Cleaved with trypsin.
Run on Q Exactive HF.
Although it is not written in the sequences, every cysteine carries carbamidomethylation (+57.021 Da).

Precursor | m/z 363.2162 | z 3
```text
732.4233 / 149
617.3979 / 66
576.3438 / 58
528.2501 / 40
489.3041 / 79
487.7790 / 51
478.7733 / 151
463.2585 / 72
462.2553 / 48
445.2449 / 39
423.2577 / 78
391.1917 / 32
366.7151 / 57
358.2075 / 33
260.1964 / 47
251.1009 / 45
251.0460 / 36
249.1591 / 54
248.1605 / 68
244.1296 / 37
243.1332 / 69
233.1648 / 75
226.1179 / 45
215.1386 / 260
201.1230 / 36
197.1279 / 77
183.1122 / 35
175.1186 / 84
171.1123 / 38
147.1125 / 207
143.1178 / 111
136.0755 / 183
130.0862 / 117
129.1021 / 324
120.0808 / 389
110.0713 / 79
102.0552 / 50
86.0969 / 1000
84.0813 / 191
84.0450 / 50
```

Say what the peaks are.
imm. E-H2O (84.0450), imm. K-NH3 (84.0813), imm. L/I (86.0969), imm. E (102.0552), y1-H2O (129.1021), y1-NH3 (130.0862), y1 (147.1125), a2 (215.1386), b2 (243.1332), int(DK) (244.1296), y2 (248.1605), y3-H2O (358.2075), y6²⁺ (366.7151), y7²⁺ (423.2577), y8-H2O²⁺ (478.7733), y8²⁺ (487.7790), y4 (489.3041), y5 (617.3979), y6 (732.4233)

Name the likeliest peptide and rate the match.
  IEIDKLQTK (high, 99%)

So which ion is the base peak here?
The peak at m/z 86.0969 comes from imm. L/I, that is, the immonium ion of leucine or isoleucine.

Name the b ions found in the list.
b2.

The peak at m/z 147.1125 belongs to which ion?
m/z 147.1125 represents y1, namely the last residue (K), charge 1+.